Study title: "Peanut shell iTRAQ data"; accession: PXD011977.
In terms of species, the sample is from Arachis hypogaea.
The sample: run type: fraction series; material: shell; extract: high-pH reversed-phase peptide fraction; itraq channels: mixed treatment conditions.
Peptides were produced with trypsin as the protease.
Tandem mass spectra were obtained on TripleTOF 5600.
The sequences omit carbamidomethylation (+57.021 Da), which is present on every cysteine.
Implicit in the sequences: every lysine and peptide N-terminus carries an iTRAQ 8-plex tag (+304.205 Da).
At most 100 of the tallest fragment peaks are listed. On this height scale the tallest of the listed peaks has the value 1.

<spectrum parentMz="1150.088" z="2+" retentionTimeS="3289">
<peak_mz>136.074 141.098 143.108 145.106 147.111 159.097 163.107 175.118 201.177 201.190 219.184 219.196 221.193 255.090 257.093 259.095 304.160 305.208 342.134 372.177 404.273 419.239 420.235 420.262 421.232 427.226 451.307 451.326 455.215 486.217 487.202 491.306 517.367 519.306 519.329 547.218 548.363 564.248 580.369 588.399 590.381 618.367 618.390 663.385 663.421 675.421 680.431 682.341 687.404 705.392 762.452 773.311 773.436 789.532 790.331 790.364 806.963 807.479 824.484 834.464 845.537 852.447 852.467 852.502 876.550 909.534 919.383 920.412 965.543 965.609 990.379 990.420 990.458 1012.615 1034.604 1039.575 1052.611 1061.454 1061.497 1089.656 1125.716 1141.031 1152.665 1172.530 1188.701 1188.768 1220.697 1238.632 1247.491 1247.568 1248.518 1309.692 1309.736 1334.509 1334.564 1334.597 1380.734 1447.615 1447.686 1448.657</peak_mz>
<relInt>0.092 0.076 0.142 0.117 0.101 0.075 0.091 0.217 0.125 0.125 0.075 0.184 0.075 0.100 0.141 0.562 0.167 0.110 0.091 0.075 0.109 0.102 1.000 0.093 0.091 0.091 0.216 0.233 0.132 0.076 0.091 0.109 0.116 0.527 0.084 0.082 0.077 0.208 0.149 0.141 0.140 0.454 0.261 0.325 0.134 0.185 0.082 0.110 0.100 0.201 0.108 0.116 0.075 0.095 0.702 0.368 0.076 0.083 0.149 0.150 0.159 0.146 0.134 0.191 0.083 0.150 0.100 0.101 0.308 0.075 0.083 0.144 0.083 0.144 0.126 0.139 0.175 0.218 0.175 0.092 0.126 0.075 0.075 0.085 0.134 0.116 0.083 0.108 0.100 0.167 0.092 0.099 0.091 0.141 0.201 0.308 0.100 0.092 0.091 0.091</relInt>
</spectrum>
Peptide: DVVSFLSWAAEPEMEER
Est. probability: 0.99
Mods: only the fixed ones
Calculated monoisotopic mass: 2298.1145 Da
Measured neutral mass: 2298.161 Da
Order taken from the database: P12-E13, M14-E15
Peak assignments:
* 420.235 = b1
* 790.331 = y6
* 519.306 = b2
* 618.367 = b3
* 965.543 = b6
* 1061.454 = y9
* 175.118 = y1
* 564.248 = y4
* 705.392 = b4
* 1334.564 = y11
* 1052.611 = b7
* 304.160 = y2
* 834.464 = b5-H2O
* 990.420 = y8
* 590.381 = a3
* 852.467 = b5
* 773.311 = y6-NH3
* 491.306 = a2
* 687.404 = b4-H2O
* 919.383 = y7
* 1380.734 = b10
* 1309.692 = b9
* 487.202 = y8-NH3^2+
* 547.218 = y4-NH3
* 1141.031 = precursor-H2O^2+